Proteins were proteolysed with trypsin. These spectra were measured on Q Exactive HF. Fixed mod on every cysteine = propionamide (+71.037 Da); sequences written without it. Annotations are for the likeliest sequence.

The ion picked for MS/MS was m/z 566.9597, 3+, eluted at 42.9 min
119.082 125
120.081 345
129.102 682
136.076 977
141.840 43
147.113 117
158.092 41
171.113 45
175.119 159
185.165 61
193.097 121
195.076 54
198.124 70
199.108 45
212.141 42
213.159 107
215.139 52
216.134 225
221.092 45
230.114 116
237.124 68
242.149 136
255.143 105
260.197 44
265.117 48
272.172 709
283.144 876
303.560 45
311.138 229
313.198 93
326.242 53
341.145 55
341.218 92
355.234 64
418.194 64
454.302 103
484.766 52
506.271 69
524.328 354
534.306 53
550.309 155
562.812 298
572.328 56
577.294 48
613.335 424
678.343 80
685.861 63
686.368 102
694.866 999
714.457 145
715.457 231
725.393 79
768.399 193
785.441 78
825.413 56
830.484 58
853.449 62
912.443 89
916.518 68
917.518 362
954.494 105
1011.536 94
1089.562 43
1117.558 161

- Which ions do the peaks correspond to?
  175.12,y1
272.17,y2
725.39,y7
484.77,y9^2+
534.31,y10^2+
562.81,y11^2+
613.34,y12^2+
694.87,y13^2+
768.40,y14^2+
311.14,b2
158.09,y1-NH3
255.14,y2-NH3
685.86,y13-H2O^2+
283.14,a2
171.11,internal-GL
237.12,internal-YT-CO
265.12,internal-YT
120.08,imm(F)
136.08,imm(Y)
686.37,y13-H2O^2+ isotope

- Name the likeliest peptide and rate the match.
  YFYTGVSRPGLGEPR [99%]

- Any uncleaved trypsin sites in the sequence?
  No missed cleavages.

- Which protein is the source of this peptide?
  BOLA class I histocompatibility antigen, alpha chain BL3-7 (P13753), residues 34 to 48; it is shared, with other genes numbering 34.